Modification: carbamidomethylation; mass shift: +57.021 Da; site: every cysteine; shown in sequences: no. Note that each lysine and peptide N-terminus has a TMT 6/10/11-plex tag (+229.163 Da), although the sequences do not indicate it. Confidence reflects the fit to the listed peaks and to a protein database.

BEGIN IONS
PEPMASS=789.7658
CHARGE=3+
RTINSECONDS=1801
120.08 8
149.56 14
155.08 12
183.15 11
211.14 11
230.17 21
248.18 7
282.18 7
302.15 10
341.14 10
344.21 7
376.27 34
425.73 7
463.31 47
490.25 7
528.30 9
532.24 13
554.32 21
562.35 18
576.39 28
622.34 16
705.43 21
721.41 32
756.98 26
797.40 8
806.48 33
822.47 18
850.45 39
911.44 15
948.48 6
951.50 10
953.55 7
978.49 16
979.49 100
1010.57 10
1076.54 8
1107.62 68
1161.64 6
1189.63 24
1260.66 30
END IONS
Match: TSFGVEQ[Deamidated]PLAPGFTEISK (confident)
Modifications: deamidation on Q7; Backbone bonds with an ion: 14 of 17; Protein: 60S ribosomal protein L13 (CTHT_0045000, G0S992); Position in protein: 153-170; Species: Chaetomium thermophilum; Neutral mass: 2366.276 Da
Ions assigned: 120.08: F immonium | 155.08: int. PG | 183.15: int. PL-CO | 211.14: int. PL | 230.17: cleaved tag | 282.18: int. PLA | 302.15: int. PGF | 344.21: y4-H2O 2+ | 376.27: y1 | 463.31: y2 | 532.24: int. PGFTE | 554.32: y8 2+ | 576.39: y3 | 622.34: b4 | 705.43: y4 | 721.41: b5 | 806.48: y5 | 850.45: b6 | 951.50: a7 | 953.55: y6 | 979.49: b7 | 1010.57: y7 | 1076.54: b8 | 1107.62: y8 | 1161.64: y9-NH3 | 1189.63: b9 | 1260.66: b10

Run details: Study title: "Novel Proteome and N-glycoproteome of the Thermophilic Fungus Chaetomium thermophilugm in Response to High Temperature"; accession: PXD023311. The biological source of the sample is Thermochaetoides thermophila. Sample details: strain: CGMCC 3.17990; material: mycelium; medium: CCM medium; time: 3 days growth; temperature: 30, 50 and 55 °C mixed in one TMT set; fraction: 18. Protease used: trypsin. Data were collected with HCD fragmentation on Q Exactive Plus.